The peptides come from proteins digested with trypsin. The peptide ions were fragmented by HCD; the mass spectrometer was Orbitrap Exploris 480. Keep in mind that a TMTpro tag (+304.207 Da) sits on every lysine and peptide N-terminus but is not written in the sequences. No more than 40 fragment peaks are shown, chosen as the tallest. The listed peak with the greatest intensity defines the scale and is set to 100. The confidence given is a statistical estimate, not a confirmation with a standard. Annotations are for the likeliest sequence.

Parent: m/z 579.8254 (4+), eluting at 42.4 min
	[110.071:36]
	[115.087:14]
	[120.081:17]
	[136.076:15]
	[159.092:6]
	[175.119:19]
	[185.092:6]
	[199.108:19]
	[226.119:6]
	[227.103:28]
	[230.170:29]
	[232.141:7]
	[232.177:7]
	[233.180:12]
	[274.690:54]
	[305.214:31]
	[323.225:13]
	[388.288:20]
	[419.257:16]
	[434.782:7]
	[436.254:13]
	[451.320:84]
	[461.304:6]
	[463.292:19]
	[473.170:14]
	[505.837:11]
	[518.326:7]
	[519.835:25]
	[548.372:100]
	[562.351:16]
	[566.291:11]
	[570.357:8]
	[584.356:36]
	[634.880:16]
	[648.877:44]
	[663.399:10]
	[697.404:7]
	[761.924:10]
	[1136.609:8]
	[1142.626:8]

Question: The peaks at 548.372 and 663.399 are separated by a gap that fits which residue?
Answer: The gap equals 115.027 and corresponds to aspartate (D), which has a residue mass of 115.027.

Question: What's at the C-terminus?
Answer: Lysine (K).

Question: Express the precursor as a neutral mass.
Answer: Using (m/z − 1.00728) × 4, the mass is 2315.272 Da.

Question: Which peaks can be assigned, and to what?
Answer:
199.108,EP-CO internal
227.103,EP internal
274.690,y2 2+
305.214,intact tag
434.782,b2 2+
436.254,b1
451.320,y1
463.292,b3 2+
473.170,PEMD internal
519.835,b4 2+
548.372,y2
566.291,y7-H2O 2+
584.356,b5 2+
648.877,b6 2+
663.399,y3
697.404,b7 2+
761.924,b8 2+

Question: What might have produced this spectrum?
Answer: MKGLEEPEMDPK (near certain, 99%)

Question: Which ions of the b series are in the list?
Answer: b1, b2, b3, b4, b5, b6, b7 and b8.

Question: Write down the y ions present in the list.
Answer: y1, y2 and y3.

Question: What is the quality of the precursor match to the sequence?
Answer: The theoretical value, m/z 579.8244, yields a relative error of +1.6 ppm.